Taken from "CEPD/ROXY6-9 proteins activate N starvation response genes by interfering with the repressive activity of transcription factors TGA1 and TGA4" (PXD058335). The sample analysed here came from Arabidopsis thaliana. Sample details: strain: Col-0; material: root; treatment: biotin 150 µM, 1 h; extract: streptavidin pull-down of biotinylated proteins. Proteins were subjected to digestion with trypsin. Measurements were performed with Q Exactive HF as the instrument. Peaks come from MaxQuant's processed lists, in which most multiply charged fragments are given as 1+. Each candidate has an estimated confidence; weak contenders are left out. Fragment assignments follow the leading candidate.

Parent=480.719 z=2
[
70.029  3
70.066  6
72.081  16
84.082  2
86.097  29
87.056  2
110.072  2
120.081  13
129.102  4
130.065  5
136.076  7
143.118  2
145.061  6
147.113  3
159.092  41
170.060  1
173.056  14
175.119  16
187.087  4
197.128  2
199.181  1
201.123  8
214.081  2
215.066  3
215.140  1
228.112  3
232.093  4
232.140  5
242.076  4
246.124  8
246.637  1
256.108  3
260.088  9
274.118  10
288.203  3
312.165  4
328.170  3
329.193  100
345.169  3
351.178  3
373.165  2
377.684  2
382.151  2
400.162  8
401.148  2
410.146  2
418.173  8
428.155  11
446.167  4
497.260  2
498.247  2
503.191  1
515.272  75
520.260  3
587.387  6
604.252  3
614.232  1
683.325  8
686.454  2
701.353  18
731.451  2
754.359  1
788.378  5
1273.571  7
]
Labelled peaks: 175.119 = y1+, 232.140 = y2+, 329.193 = y3+, 515.272 = y4+, 701.353 = y5+, 351.178 = y5++, 788.378 = y6+, 173.056 = b2+, 260.088 = b3+, 446.167 = b4+, 312.165 = y3-NH3+, 497.260 = y4-H2O+, 498.247 = y4-NH3+, 242.076 = b3-H2O+, 428.155 = b4-H2O+, 614.232 = b5-H2O+, 145.061 = a2+, 232.093 = a3+, 418.173 = a4+, 246.124 = SW-CO internal, 256.108 = SW-H2O internal, 274.118 = SW internal, 345.169 = WW-CO internal, 373.165 = WW internal, 70.066 = immonium P, 159.092 = immonium W
Sequence: N(+0.98)GSWWPGR (0.99)
Modifications: deamidation on N1; Molecular formula: C44H57N13O12; Explained intensity: 68%; Measured neutral mass: 959.423 Da; Stretches of unproven order: N1-G2